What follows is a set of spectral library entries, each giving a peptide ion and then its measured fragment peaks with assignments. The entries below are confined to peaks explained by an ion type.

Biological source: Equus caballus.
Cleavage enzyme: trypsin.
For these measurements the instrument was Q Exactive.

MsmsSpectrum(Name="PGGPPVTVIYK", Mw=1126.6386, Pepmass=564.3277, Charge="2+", ions=[(130.086, 48, "y1-NH3"), (136.076, 100, "imm Y"), (147.113, 64, "y1"), (155.082, 58, "b2"), (169.134, 12, "int PV-CO"), (173.129, 12, "int VT-CO"), (184.108, 9, "a3"), (195.113, 15, "int PP"), (197.129, 14, "int PV"), (201.124, 13, "int VT"), (212.103, 60, "b3"), (249.160, 22, "int IY-CO"), (277.155, 9, "int IY"), (280.166, 32, "int PVT-H2O"), (294.181, 25, "int PPV"), (298.176, 25, "int PVT"), (309.156, 16, "b4"), (310.176, 47, "y2"), (395.229, 12, "int PPVT"), (397.245, 18, "int PVTV"), (423.260, 13, "y3"), (477.283, 11, "a6"), (494.297, 9, "int PPVTV"), (505.277, 16, "b6"), (588.314, 17, "b7-H2O"), (607.379, 13, "int PPVTVI"), (623.379, 13, "y5"), (687.380, 10, "b8-H2O"), (705.391, 11, "b8"), (819.498, 29, "y7"), (916.547, 12, "y8"), (1030.594, 19, "y10")])
Match probability: 0.99

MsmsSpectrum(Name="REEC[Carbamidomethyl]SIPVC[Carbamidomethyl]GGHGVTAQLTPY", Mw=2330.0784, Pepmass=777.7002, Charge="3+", ions=[(136.076, 5, "imm Y"), (169.134, 2, "int PV-CO"), (171.113, 2, "int TP-CO"), (195.087, 1, "int GH"), (197.129, 2, "int PV"), (199.108, 3, "int TP"), (215.139, 2, "int LT"), (279.134, 100, "y2"), (301.151, 2, "int TAQ"), (380.182, 4, "y3"), (415.194, 3, "b3"), (608.262, 2, "int PVC[Carbamidomethyl]GGH"), (644.249, 2, "b5-H2O"), (662.258, 7, "b5"), (720.311, 2, "b13^2"), (747.346, 12, "a6"), (757.330, 2, "b6-H2O"), (775.340, 26, "b6"), (943.466, 3, "a8"), (953.457, 2, "b8-H2O"), (971.464, 4, "b8"), (1131.488, 2, "b9"), (1245.534, 5, "b11"), (1382.588, 2, "b12")])
Match probability: 0.99

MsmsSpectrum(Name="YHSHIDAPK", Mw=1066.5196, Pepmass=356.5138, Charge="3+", ions=[(130.087, 15, "y1-NH3"), (136.076, 100, "imm Y"), (141.102, 4, "int AP-CO"), (147.113, 19, "y1"), (169.097, 3, "int AP"), (197.103, 9, "int HS-CO"), (207.088, 6, "int HS-H2O"), (223.156, 3, "int HI-CO"), (225.098, 30, "int HS"), (226.155, 13, "y2-H2O"), (244.166, 47, "y2"), (251.150, 3, "int HI"), (273.135, 7, "a2"), (301.130, 22, "b2"), (315.203, 13, "y3"), (338.182, 4, "int SHI"), (344.147, 5, "int HSH-H2O"), (362.157, 5, "int HSH"), (366.177, 6, "int HID"), (370.151, 4, "b3-H2O"), (377.170, 2, "b6^2"), (388.161, 6, "b3"), (413.203, 2, "y4-NH3"), (430.230, 11, "y4"), (437.214, 4, "int HIDA"), (453.209, 10, "int SHID"), (497.226, 2, "a4"), (507.209, 3, "b4-H2O"), (525.216, 5, "b4"), (543.315, 5, "y5"), (767.402, 2, "y7")])
Match probability: 0.99

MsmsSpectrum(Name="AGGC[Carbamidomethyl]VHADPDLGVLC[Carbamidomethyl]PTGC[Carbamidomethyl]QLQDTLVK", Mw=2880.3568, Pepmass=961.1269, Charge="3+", ions=[(130.086, 49, "y1-NH3"), (133.043, 82, "imm C(cam)"), (147.113, 68, "y1"), (171.113, 40, "int LG"), (213.087, 30, "int DP"), (246.181, 40, "y2"), (324.129, 20, "int HAD"), (575.341, 33, "y5"), (582.245, 35, "b6"), (653.281, 65, "b7"), (768.309, 93, "b8"), (980.387, 51, "b10"), (1093.468, 29, "b11"), (1150.494, 75, "b12"), (1161.582, 37, "y10"), (1249.563, 68, "b13"), (1359.695, 100, "y12"), (1362.654, 35, "b14")])
Match probability: 0.99